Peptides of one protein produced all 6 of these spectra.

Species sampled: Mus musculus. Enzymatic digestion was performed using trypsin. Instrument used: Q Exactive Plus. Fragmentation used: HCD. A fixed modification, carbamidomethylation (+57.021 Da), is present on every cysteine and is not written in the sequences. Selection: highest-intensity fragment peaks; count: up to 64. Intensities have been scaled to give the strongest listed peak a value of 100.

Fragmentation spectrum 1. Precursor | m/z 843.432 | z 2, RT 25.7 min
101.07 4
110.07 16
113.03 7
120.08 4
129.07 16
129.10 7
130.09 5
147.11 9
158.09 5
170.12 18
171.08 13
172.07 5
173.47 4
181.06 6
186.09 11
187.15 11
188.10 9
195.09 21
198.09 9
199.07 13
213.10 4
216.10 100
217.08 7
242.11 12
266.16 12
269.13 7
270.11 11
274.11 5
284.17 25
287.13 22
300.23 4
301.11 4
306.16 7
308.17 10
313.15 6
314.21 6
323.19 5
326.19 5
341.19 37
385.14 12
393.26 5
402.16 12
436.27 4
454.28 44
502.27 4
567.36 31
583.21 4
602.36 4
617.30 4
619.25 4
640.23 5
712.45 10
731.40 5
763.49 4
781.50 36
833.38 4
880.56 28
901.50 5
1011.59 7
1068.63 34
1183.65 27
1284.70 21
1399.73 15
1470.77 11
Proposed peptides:
  TNADTDGMVK[+86.0368]ILGHK 90%
Ion assignments: b2 216.10, y4 454.28, y3 341.19, y6 781.50, y9 1068.63, y5 567.36, y7 880.56, y10 1183.65, y2 284.17, b3 287.13, y11 1284.70, int(GH) 195.09, imm H 110.07, y12 1399.73, b2-NH3 199.07, b4 402.16, b4-NH3 385.14, y2-H2O 266.16, b3-NH3 270.11, int(NA) 186.09, y13 1470.77, int(LGH) 308.17, y1 147.11, a2 188.10, b2-H2O 198.09, b3-H2O 269.13, int(DT) 217.08, y1-H2O 129.10, int(VK[+86.0368]) 314.21, int(TDG) 274.11, y1-NH3 130.09, int(NA-CO) 158.09, y3-H2O 323.19, int(NAD) 301.11, y4-H2O 436.27, int(GMVK[+86.0368]) 502.27

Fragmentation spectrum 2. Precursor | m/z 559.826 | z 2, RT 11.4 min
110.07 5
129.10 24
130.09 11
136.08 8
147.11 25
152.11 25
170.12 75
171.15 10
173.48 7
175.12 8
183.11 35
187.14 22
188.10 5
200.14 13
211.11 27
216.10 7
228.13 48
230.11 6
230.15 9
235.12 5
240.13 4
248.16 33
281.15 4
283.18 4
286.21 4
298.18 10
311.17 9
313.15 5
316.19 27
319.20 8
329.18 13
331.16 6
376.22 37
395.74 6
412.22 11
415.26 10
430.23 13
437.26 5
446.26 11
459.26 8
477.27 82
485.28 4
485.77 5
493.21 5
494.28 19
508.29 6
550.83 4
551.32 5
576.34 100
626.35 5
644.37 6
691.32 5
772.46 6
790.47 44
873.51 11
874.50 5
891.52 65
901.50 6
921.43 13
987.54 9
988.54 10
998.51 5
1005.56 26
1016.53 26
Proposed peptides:
  LNTK[+86.0368]VTGATK 90%
Ion assignments: y6 576.34, y5 477.27, y8 891.52, b2 228.13, y7 790.47, y4 376.22, y2 248.16, int(TK[+86.0368]) 316.19, b2-NH3 211.11, y9 1005.56, y1 147.11, y1-H2O 129.10, y9-H2O^2 494.28, a2 200.14, int(NTK[+86.0368]) 430.23, b3 329.18, int(NTK[+86.0368]-H2O) 412.22, y8-H2O 873.51, y8^2 446.26, y1-NH3 130.09, int(TK[+86.0368]V) 415.26, y9-NH3 988.54, int(TK[+86.0368]-H2O) 298.18, y2-H2O 230.15, y9-H2O 987.54, b3-H2O 311.17, y3 319.20, y5-H2O 459.26, int(NT) 216.10, y7-H2O 772.46, int(TGAT) 331.16, int(TGA) 230.11, y7^2 395.74, int(NT-CO) 188.10, y8-H2O^2 437.26, precursor-H2O^2 550.83

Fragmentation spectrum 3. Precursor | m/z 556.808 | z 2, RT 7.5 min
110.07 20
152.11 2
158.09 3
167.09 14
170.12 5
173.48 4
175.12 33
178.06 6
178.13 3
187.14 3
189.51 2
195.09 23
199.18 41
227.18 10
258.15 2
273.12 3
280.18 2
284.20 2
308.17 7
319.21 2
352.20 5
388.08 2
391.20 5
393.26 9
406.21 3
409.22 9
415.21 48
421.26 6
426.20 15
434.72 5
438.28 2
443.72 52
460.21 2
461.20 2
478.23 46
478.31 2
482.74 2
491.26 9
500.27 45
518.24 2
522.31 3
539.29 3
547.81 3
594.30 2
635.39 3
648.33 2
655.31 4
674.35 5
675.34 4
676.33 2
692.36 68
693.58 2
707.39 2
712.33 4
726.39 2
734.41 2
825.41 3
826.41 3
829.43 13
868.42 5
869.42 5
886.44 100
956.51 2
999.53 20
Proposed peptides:
  ILGHK[+86.0368]STDR 90%
Ion assignments: y7 886.44, y5 692.36, y7^2 443.72, y6^2 415.21, y4 478.23, y8^2 500.27, a2 199.18, y1 175.12, int(GH) 195.09, y8 999.53, imm H 110.07, int(GH-CO) 167.09, y6 829.43, b2 227.18, int(GHK[+86.0368]) 409.22, a4 393.26, y8-H2O^2 491.26, int(LGH) 308.17, b4 421.26, y7-H2O^2 434.72, int(HK[+86.0368]) 352.20, y7-H2O 868.42, y5-H2O 674.35, y7-NH3 869.42, y5-NH3 675.34, y2-NH3 273.12, precursor-H2O^2 547.81, y1-NH3 158.09, y6-H2O^2 406.21, int(LGHK[+86.0368]) 522.31, b5 635.39, b3 284.20, y4-NH3 461.20, y4-H2O 460.21

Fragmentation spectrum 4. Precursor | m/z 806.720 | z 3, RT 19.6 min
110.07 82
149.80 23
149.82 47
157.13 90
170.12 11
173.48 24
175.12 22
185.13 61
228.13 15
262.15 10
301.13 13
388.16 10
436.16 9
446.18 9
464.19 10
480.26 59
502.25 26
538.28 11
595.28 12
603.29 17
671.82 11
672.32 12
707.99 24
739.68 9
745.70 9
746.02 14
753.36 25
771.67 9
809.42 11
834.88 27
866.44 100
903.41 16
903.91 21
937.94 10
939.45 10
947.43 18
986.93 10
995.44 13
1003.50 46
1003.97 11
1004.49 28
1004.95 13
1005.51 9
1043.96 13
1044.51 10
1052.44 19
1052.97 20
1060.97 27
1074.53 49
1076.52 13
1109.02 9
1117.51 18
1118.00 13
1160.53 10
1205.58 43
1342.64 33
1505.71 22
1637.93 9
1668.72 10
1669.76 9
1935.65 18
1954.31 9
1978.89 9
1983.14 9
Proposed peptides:
  ALLNNSHYYHMAHGK[+86.0368]DFASR 90%
Ion assignments: y7 866.44, a2 157.13, imm H 110.07, b2 185.13, y4 480.26, y9 1074.53, y8 1003.50, y10 1205.58, y11 1342.64, y13^2 834.88, y17^2 1060.97, y8^2 502.25, y12^2 753.36, y1 175.12, y12 1505.71, b15-NH3^2 903.91, y17-NH3^2 1052.44, y18^2 1117.51, y10^2 603.29, y14^2 903.41, int(LN) 228.13, b9 1076.52, int(HY) 301.13, y16-NH3^2 995.44, y5 595.28, y11^2 M+1 672.32, y11^2 671.82, y6 809.42, int(HYY) 464.19, y2 262.15, int(SHY) 388.16

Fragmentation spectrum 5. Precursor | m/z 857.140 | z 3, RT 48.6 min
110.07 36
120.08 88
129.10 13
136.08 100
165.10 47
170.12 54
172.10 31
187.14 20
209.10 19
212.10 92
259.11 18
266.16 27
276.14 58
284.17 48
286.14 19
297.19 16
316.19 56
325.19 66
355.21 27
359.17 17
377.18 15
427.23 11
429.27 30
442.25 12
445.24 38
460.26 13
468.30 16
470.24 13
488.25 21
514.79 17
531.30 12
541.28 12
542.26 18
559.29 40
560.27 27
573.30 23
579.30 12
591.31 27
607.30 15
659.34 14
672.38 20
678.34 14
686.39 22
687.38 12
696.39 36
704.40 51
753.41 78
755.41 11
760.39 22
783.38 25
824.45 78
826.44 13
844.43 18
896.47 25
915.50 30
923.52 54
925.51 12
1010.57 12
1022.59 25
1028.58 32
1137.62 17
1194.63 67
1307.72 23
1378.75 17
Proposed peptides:
  FQTK[+86.0368]IPNIYAIGDVVAGPMLAHK 90%
Ion assignments: imm Y 136.08, int(PN) 212.10, imm F 120.08, y8 824.45, y7 753.41, y12 1194.63, int(IPN) 325.19, b2 276.14, int(TK[+86.0368]) 316.19, y9 923.52, b5 704.40, y2 284.17, int(PNIYA) 559.29, imm H 110.07, y6 696.39, b8 1028.58, b7 915.50, int(TK[+86.0368]I) 429.27, y3 355.21, b4 591.31, y2-H2O 266.16, y10 1022.59, y13 1307.72, b4-H2O 573.30, b5-H2O 686.39, int(PNIY) 488.25, int(PNIYAI) 672.38, int(AH) 209.10, int(IGD) 286.14, b2-NH3 259.11, b8^2 514.79, y11 1137.62, b3-H2O 359.17, y14 1378.75, y4 468.30, b3 377.18, y1-H2O 129.10, b8-H2O 1010.57

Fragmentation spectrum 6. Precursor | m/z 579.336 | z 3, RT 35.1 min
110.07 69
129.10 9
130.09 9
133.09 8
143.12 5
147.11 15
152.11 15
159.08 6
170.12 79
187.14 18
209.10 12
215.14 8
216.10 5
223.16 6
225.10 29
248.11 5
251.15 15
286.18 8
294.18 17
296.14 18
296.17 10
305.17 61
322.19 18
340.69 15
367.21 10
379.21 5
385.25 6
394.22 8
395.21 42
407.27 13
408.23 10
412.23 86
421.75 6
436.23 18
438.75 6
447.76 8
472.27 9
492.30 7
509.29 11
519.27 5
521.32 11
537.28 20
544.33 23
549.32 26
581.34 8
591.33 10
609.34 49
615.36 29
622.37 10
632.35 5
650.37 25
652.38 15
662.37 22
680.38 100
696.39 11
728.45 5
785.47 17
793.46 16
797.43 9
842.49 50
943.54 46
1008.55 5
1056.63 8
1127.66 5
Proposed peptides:
  HSAVK[+86.0368]ALTGGIAHLFK 90%
Ion assignments: b6 680.38, imm H 110.07, b5^2 305.17, y8 842.49, b5 609.34, y9 943.54, b4 395.21, y5 615.36, b2 225.10, y4 544.33, b6-H2O 662.37, b3 296.14, int(LT-CO) 187.14, int(IAH) 322.19, y2 294.18, y7 785.47, b7 793.46, a6 652.38, b6^2 340.69, int(HL) 251.15, y1 147.11, y3 407.27, int(AH) 209.10, b5-H2O 591.33, a4 367.21, b5-H2O^2 296.17, y9^2 472.27, y1-H2O 129.10, y1-NH3 130.09, a5 581.34, y10 1056.63, int(LT) 215.14, int(K[+86.0368]A) 286.18, b8^2 447.76, int(SA) 159.08, b8-H2O^2 438.75, int(HL-CO) 223.16, y8^2 421.75, int(AVK[+86.0368]) 385.25, int(TGG) 216.10, b10 1008.55, y6 728.45, int(GIAH) 379.21, y11 1127.66

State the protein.
Dihydrolipoyl dehydrogenase, mitochondrial (Dld, O08749).

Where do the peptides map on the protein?
ALLNNSHYYHMAHGKDFASR (90-109), HSAVKALTGGIAHLFK (128-143), LNTKVTGATK (274-283), FQTKIPNIYAIGDVVAGPMLAHK (343-365), TNADTDGMVKILGHK (431-445), ILGHKSTDR (441-449).

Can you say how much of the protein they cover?
The protein has 509 residues and they cover 88 of them (17%).